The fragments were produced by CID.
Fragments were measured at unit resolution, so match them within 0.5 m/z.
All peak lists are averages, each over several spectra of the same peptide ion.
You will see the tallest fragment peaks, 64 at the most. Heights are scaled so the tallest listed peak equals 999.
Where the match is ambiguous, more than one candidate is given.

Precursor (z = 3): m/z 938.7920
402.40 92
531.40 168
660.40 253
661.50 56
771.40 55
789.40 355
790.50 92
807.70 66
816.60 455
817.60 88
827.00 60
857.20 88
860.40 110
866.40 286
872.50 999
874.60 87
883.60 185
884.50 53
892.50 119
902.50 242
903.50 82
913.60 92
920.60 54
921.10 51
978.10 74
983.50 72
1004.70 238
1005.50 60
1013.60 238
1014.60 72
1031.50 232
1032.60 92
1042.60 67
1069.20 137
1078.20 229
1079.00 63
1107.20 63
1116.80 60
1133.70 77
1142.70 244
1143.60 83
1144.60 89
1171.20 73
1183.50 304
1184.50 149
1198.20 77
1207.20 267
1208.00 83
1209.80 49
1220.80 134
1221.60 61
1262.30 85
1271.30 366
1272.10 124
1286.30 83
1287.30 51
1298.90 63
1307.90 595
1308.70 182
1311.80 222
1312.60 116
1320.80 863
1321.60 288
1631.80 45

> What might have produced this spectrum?
* TVPVSVGFHC[Carbamidomethyl]VPSDSTLELEEEQVR, near certain

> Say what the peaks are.
402.40 is y(3) | 531.40 is y(4) | 660.40 is y(5) | 789.40 is y(6) | 902.50 is y(7) | 1031.50 is y(8) | 1144.60 is y(9) | 1631.80 is y(14) | 816.60 is y(14)(2+) | 1116.80 is y(19)(2+) | 1209.80 is y(21)(2+) | 1307.90 is y(23)(2+) | 872.50 is y(23)(3+) | 1183.50 is b(11) | 892.50 is b(17)(2+) | 1078.20 is b(20)(2+) | 1142.70 is b(21)(2+) | 1207.20 is b(22)(2+) | 1271.30 is b(23)(2+) | 1320.80 is b(24)(2+) | 771.40 is y(6)-H2O | 827.00 is b(16)-H2O(2+) | 883.60 is b(17)-H2O(2+) | 1004.70 is b(19)-H2O(2+) | 1069.20 is b(20)-H2O(2+) | 1133.70 is b(21)-H2O(2+) | 1198.20 is b(22)-H2O(2+) | 1262.30 is b(23)-H2O(2+) | 1311.80 is b(24)-H2O(2+) | 1013.60 is b(19)(2+) or y(8)-H2O | 661.50 is y(5) iso1 | 790.50 is y(6) iso1 | 903.50 is y(7) iso1 | 1032.60 is y(8) iso1 | 1184.50 is b(11) iso1

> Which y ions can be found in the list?
y3, y4, y5, y6, y7, y8, y9, y14, y19, y21 and y23.

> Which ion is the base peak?
Identity of m/z 872.50: y(23)(3+) - the last 23 residues (PVSVGFHCVPSDSTLELEEEQVR), charge 3+.

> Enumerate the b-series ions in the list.
b11, b17, b20, b21, b22, b23 and b24.

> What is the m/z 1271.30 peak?
The identity of the m/z 1271.30 peak is b(23)(2+): the first 23 residues (TVPVSVGFHCVPSDSTLELEEEQ), charge 2+.